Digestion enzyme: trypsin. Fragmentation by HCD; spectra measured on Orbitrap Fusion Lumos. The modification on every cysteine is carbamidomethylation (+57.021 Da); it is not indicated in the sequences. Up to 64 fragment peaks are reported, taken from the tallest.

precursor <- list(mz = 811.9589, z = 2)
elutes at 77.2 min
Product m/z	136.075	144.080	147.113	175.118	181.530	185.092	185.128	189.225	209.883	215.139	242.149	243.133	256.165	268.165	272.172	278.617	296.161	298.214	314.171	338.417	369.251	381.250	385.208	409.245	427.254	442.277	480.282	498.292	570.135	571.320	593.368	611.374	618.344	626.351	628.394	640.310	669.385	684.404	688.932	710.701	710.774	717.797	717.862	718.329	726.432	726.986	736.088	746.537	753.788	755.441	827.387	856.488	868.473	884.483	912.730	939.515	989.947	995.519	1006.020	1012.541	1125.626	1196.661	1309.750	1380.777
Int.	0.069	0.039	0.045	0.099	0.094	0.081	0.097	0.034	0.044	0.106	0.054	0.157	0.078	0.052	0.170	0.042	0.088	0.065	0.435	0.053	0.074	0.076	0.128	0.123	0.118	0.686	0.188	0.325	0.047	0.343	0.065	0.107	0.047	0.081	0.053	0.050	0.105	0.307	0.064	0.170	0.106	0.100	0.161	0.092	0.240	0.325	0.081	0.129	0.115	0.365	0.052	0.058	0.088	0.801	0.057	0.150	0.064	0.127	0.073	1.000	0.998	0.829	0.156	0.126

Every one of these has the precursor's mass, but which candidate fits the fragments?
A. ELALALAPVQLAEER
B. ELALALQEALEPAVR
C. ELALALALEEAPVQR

Choice B (ELALALQEALEPAVR). Matched ions (b and y): 11 for A, 18 for B and 11 for C.

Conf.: 99%
Fragment annotation:
y1: 175.118
y4: 442.277
y5: 571.320
y6: 684.404
y7: 755.441
y8: 884.483
y9: 1012.541
y10: 1125.626
y11: 1196.661
y12: 1309.750
y13: 1380.777
b2: 243.133
b3: 314.171
b4: 427.254
b5: 498.292
b6: 611.374
b8: 868.473
b9: 939.515
y9-NH3: 995.519
b3-H2O: 296.161
b4-H2O: 409.245
b5-H2O: 480.282
b6-H2O: 593.368
a2: 215.139
int. LA: 185.128
int. LQ: 242.149
int. ALA: 256.165
int. PAV: 268.165
int. LAL: 298.214
int. LALA: 369.251